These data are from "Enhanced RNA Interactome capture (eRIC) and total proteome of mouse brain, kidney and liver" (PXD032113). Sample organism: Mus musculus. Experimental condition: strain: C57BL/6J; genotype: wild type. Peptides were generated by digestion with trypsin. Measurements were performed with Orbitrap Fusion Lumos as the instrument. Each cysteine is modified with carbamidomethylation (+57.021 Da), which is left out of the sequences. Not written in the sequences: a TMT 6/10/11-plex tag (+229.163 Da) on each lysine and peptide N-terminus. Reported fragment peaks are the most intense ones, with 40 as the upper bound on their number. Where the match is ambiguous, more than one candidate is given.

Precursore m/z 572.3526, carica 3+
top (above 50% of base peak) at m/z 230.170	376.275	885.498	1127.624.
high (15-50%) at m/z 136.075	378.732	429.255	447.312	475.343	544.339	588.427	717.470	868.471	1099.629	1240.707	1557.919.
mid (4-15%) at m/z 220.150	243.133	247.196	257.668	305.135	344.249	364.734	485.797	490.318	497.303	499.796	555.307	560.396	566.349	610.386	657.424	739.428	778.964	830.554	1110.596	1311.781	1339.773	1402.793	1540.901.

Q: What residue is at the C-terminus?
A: K, lysine.

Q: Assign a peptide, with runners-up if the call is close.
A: QRLEEIEIVK
Confidence: 0.99
Other candidates: none

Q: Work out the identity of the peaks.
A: 376.275 (y1); 475.343 (y2); 588.427 (y3); 717.470 (y4); 830.554 (y5); 257.668 (b2 2+); 378.732 (b4 2+); 885.498 (b5); 499.796 (b6 2+); 1127.624 (b7); 1240.707 (b8); 1339.773 (b9); 497.303 (b2-NH3); 610.386 (b3-NH3); 739.428 (b4-NH3); 868.471 (b5-NH3); 1110.596 (b7-NH3); 555.307 (b7-H2O 2+); 1099.629 (a7); 1311.781 (a9); 566.349 (precursor-H2O 3+); 243.133 (internal LE); 230.170 (cleaved tag)

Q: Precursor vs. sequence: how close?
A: Theoretical m/z 572.3538; mass error -2.0 ppm.

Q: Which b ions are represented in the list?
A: b2, b4, b5, b6, b7, b8 and b9.

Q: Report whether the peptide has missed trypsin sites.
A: 1 found, after R2.

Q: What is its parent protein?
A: NFX1-type zinc finger-containing protein 1 (Znfx1, Q8R151), residues 1630 to 1639.